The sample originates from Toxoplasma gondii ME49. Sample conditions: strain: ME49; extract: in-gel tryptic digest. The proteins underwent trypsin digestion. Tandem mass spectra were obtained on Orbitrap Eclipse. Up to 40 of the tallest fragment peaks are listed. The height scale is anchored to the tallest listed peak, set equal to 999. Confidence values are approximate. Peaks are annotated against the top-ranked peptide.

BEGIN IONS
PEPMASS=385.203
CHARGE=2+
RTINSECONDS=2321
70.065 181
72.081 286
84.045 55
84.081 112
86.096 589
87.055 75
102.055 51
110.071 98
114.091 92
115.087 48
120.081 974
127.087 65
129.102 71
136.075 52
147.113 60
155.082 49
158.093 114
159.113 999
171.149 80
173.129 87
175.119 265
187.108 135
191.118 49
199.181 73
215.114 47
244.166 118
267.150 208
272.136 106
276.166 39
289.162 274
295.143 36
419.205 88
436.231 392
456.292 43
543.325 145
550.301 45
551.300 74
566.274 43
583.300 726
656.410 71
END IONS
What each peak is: 175.119 y1 +R; 289.162 y3 +GG; 436.231 y4 +F; 583.300 y5 +F; 187.108 b2 +SV; 158.093 y1-NH3; 215.114 y2-NH3; 272.136 y3-NH3; 419.205 y4-NH3; 566.274 y5-NH3; 159.113 a2; 267.150 internal FF-CO; 295.143 internal FF; 72.081 imm(V); 120.081 imm(F)
First choice: SVFFGGR
Chance of being right: 98%
Modifications: none
Theoretical neutral mass: 768.3919 Da
Share of listed intensity explained: 66%
Bonds covered: 4 of 6
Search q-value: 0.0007
Protein match: Metallo-beta-lactamase domain-containing protein (TGME49_231150, A0A125YRU0)
Location: 449-455
Species: Toxoplasma gondii
Observed mass: 768.391 Da
Residues the ladder does not order: S1-V2